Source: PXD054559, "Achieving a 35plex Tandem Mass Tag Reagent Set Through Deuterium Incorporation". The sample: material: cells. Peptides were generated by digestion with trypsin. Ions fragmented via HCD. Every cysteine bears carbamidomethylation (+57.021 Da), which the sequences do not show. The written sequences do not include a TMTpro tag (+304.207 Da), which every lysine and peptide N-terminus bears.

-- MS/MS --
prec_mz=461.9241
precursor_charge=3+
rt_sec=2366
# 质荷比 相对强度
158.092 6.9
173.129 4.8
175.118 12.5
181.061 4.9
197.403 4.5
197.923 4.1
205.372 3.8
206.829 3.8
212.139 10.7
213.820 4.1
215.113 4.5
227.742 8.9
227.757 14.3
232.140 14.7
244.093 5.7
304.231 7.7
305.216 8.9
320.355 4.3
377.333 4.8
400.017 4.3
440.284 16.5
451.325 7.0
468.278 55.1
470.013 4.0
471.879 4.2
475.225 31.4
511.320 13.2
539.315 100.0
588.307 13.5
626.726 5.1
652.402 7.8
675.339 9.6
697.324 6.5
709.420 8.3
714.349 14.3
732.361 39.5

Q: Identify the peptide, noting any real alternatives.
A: YAIGSLNEGR
Match confidence: confident

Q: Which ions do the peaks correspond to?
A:
y1+: 175.118
y2+: 232.140
y4+: 475.225
y5+: 588.307
y6+: 675.339
y7+: 732.361
b1+: 468.278
b2+: 539.315
b3+: 652.402
b4+: 709.420
y1-NH3+: 158.092
y2-NH3+: 215.113
y7-H2O+: 714.349
a1+: 440.284
a2+: 511.320
NE internal: 244.093
tag ion: 305.216

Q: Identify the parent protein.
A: Short/branched chain specific acyl-CoA dehydrogenase, mitochondrial (ACADSB, P45954), residues 285 to 294.